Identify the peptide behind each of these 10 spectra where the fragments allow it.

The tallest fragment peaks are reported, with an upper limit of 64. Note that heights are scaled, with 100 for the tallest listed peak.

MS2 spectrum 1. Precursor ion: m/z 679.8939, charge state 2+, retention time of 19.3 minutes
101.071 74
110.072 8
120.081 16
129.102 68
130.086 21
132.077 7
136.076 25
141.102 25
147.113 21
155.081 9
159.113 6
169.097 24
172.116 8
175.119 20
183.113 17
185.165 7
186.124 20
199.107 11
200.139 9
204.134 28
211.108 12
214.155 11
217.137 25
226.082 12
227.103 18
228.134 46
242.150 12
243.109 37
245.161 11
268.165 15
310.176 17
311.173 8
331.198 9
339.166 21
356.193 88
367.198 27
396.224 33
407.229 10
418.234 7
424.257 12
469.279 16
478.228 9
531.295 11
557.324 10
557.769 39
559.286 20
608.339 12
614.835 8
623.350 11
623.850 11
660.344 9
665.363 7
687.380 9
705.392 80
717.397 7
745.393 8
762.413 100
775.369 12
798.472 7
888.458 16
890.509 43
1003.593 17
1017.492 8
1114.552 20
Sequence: no confident match

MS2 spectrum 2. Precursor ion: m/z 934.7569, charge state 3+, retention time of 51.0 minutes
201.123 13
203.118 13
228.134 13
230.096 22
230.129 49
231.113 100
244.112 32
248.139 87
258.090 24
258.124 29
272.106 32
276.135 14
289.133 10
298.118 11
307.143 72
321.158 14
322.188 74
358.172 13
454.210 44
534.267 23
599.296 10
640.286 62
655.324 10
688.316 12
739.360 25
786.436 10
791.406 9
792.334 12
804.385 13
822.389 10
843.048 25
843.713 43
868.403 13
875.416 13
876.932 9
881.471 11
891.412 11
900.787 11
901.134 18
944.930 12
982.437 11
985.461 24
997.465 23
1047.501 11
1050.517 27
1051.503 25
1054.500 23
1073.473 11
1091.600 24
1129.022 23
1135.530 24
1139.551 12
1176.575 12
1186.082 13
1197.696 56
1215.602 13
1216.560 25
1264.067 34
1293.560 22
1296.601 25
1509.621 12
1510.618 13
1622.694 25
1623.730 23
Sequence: QFPC[Carbamidomethyl]YTQQILTEHC[Propionamide]NEVWFC[Carbamidomethyl]K (70%); else other (30%)
Annotated peaks:
248.139 a2+
258.124 b2-H2O+
276.135 b2+
289.133 y2-H2O+
307.143 y2+
358.172 int TQQ
454.210 y3+
640.286 y4+
739.360 y5+
843.048 y19+++
868.403 y6+
875.416 y13++
982.437 y7+
1073.473 b17-NH3++
1135.530 y17++
1264.067 y19++
1293.560 y9+

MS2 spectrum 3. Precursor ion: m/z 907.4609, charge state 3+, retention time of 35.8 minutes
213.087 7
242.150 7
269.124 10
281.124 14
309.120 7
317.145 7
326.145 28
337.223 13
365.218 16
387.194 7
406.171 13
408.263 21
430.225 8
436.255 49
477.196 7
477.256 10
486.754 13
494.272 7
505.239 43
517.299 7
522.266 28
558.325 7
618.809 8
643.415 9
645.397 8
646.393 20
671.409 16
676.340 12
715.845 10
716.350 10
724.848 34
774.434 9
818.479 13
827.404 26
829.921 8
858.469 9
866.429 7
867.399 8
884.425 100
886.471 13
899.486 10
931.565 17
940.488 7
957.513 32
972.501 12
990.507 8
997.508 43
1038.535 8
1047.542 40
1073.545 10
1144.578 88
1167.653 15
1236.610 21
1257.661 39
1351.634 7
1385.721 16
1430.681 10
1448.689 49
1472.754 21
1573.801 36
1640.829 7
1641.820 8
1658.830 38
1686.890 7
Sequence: unassigned

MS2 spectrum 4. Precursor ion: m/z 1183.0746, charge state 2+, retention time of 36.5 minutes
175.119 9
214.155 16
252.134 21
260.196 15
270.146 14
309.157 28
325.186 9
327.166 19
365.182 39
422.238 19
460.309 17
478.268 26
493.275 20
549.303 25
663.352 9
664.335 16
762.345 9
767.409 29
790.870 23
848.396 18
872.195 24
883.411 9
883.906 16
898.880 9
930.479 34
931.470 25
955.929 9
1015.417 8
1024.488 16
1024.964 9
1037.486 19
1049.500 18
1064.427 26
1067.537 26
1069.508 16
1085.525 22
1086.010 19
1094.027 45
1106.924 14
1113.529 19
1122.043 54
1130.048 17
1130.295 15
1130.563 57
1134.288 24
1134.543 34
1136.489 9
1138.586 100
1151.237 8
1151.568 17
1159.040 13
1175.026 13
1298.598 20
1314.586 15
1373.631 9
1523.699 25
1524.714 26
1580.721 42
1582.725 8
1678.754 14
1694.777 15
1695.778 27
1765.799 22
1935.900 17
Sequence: [Carbamidomethyl]-MLQGLANGPQC[Carbamidomethyl]AHYC[Carbamidomethyl]FSLLK (35%); else M[Carbamidomethyl]LQGLANGPQC[Carbamidomethyl]AHYC[Carbamidomethyl]FSLLK (15%); else other (50%)
Too few site-determining ions to place the modification firmly.
Annotated peaks (first sequence):
260.196 y2+
460.309 y4+
767.409 y6+
790.870 y13++
883.411 y15++
883.906 y15++ iso1
930.479 y7+
1049.500 b10-H2O+
1067.537 b10+
1138.586 y9+
1298.598 b12+
1523.699 y12+
1524.714 y12+ iso1
1580.721 y13+
1694.777 y14+
1695.778 y14+ iso1
1765.799 y15+
1935.900 y17+

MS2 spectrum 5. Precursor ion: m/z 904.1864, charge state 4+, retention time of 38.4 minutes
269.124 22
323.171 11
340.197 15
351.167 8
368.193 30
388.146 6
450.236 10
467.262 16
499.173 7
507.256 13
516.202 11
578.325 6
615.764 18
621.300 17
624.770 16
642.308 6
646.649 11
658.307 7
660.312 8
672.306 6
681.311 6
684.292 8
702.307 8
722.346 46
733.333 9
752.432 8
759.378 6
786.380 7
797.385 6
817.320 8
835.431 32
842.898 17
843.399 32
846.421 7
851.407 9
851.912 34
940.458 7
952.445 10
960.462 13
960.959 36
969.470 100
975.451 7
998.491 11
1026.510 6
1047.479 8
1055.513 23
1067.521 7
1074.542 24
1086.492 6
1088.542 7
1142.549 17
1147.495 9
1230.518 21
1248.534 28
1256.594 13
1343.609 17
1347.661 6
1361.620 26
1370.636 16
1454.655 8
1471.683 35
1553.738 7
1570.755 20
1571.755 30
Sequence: no confident match

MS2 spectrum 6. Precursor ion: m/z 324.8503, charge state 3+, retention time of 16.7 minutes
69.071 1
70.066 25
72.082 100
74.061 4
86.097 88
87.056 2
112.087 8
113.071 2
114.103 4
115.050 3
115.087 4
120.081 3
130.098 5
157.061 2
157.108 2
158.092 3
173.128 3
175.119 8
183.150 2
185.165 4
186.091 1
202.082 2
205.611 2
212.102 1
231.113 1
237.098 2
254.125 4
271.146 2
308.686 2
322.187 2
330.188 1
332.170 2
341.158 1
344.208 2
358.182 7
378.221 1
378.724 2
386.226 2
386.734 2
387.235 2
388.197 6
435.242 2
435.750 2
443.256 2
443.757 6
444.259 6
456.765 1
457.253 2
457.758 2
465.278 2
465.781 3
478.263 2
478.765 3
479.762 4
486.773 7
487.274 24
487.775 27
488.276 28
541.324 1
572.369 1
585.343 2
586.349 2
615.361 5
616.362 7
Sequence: no peptide assigned

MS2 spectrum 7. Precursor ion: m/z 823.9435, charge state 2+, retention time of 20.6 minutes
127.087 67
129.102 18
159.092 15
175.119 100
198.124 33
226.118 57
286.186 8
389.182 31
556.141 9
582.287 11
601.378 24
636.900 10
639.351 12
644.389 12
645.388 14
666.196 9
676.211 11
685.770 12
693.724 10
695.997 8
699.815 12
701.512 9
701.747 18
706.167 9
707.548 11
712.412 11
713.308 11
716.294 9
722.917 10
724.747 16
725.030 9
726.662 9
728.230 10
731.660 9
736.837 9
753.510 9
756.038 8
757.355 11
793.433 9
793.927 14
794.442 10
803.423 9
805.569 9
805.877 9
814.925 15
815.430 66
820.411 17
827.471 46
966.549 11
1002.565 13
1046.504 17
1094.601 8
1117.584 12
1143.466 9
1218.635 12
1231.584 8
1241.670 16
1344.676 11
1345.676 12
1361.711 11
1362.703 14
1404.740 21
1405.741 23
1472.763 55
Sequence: [Carbamidomethyl]-PAYFQRPENALKR (70%); else other (30%)
Annotated peaks:
127.087 a1+
175.119 y1+
198.124 a2+
226.118 b2+
286.186 y2-NH3+
389.182 b3+
601.378 y5+
712.412 y6-H2O+
815.430 p-NH3++
820.411 b6+
827.471 y7+
966.549 y8-NH3+
1046.504 b8+
1094.601 y9-NH3+
1231.584 b10+
1241.670 y10-NH3+
1344.676 b11+
1345.676 b11+ iso1
1404.740 y11-NH3+
1405.741 y11-NH3+ iso1
1472.763 b12+

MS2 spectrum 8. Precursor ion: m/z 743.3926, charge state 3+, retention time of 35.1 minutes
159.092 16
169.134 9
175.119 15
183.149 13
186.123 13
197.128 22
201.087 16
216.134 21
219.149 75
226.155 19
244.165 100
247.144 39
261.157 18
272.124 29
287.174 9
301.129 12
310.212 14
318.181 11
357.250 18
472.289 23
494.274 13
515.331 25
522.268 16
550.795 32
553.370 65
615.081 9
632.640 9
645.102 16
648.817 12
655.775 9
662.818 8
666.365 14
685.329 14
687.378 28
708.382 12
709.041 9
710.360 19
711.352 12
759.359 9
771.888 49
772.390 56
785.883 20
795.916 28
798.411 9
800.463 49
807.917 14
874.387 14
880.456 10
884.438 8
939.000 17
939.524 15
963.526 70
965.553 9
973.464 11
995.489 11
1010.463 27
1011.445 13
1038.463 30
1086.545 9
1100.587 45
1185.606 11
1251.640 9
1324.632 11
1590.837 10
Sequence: FVASK[Carbamidomethyl]PLEEEEMEVPVLPK (35%); else other (65%)
Annotated peaks:
219.149 a2+
226.155 y2-H2O+
244.165 y2+
247.144 b2+
310.212 int PVL
318.181 b3+
357.250 y3+
553.370 y5+
687.378 b6+
800.463 b7+

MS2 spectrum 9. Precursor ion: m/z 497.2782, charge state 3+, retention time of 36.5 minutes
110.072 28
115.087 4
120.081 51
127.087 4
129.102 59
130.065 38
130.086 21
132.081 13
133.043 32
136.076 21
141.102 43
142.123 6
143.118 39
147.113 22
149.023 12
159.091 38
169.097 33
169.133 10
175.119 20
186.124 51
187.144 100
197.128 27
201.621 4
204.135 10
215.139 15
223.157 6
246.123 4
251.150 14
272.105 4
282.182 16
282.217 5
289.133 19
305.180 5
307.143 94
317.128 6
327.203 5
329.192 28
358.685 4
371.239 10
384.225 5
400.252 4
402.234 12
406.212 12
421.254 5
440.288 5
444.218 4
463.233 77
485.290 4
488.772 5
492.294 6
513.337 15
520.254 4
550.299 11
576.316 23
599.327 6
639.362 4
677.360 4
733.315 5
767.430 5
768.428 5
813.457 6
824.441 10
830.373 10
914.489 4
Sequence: TIK[Carbamidomethyl]LWNTLGVC[Carbamidomethyl]K (85%); else [Carbamidomethyl]-TIKLWNTLGVC[Carbamidomethyl]K (5%)
Too few site-determining ions to place the modification firmly.
Annotated peaks (first sequence):
129.102 y1-H2O+
130.086 y1-NH3+
133.043 imm C(cam)
147.113 y1+
159.091 imm W
187.144 a2+
197.128 b2-H2O+
215.139 b2+
289.133 y2-H2O+
307.143 y2+
317.128 int GVC[Carbamidomethyl]
400.252 b3+
406.212 y3+
463.233 y4+
485.290 int K[Carbamidomethyl]LW
513.337 b4+
576.316 y5+
599.327 int K[Carbamidomethyl]LWN
677.360 y6+
813.457 b6+

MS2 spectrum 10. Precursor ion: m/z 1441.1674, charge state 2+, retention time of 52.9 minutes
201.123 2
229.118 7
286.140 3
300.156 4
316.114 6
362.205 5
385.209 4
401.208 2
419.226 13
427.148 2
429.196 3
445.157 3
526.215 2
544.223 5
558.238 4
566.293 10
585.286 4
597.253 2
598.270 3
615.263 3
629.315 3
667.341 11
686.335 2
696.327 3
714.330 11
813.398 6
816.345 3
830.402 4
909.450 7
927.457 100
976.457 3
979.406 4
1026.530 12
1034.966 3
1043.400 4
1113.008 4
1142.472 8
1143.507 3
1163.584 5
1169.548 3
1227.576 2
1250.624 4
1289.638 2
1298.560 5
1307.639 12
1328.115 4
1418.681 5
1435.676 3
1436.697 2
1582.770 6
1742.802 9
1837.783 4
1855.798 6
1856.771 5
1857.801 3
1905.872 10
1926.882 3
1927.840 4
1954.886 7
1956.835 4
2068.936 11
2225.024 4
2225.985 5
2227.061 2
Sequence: VEAEDVGVYYC[Carbamidomethyl]AN[Deamidated]LQELPYTFGGGTK (60%); else VEAEDVGVYYC[Carbamidomethyl]ANLQ[Deamidated]ELPYTFGGGTK (20%); else other (20%)
Too few site-determining ions to place the modification firmly.
Annotated peaks (first sequence):
201.123 a2+
229.118 b2+
300.156 b3+
316.114 int AED
362.205 y4+
401.208 y5-H2O+
419.226 y5+
429.196 b4+
445.157 int EAED
526.215 b5-H2O+
544.223 b5+
566.293 y6+
667.341 y7+
830.402 y8+
909.450 y9-H2O+
927.457 y9+
1169.548 y21++
1926.882 a17+
1954.886 b17+

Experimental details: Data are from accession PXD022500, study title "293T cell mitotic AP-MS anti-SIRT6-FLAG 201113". Sample organism: Homo sapiens. Recorded for this sample: strain: HEK293T; material: cells; treatment: paclitaxel (mitotic arrest); time: mitosis; medium: DMEM with 10% fetal bovine serum; extract: anti-FLAG immunoprecipitation, in-gel digest. The peptides come from proteins digested with trypsin. Acquisition: HCD on Q Exactive HF.